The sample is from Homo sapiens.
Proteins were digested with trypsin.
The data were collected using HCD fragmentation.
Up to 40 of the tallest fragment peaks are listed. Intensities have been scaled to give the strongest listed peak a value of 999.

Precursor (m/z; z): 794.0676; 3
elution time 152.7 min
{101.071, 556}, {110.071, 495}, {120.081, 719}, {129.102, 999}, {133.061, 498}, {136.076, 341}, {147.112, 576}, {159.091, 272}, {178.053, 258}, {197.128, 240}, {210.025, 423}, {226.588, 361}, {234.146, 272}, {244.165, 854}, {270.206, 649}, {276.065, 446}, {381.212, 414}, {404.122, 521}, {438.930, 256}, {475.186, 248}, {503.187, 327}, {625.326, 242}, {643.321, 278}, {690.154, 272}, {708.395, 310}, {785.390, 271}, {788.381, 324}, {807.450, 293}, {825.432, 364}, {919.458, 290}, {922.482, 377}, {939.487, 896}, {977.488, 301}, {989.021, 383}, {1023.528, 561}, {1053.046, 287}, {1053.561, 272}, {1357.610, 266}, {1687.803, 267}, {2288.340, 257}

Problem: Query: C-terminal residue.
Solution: It is lysine (K).

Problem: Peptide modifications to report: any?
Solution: Yes, this peptide has carbamidomethylation on C2.

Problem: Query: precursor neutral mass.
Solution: 2379.181 Da, found by subtracting 1.00728 from the m/z and multiplying the difference by 3.

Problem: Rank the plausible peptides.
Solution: DC[Carbamidomethyl]QVIDGRNVTVTDVDIVFSK (confidence 0.99)

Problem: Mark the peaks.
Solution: 101.071 imm(Q); 120.081 imm(F); 129.102 y1-H2O; 147.112 y1; 234.146 y2; 276.065 b2; 381.212 y3; 404.122 b3; 503.187 b4; 708.395 y6; 788.381 precursor-NH3^3; 807.450 y7; 825.432 y15^2; 922.482 y8; 939.487 y17^2; 989.021 y18^2; 1023.528 y9; 1053.046 y19^2

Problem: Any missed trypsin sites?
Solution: Missed sites: 1, after R8.

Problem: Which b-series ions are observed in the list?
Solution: b2, b3 and b4.

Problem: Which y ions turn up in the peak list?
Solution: y1, y2, y3, y6, y7, y8, y9, y15, y17, y18 and y19.

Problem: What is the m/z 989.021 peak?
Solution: m/z 989.021: y18^2, the last 18 residues (VIDGRNVTVTDVDIVFSK), charge 2+.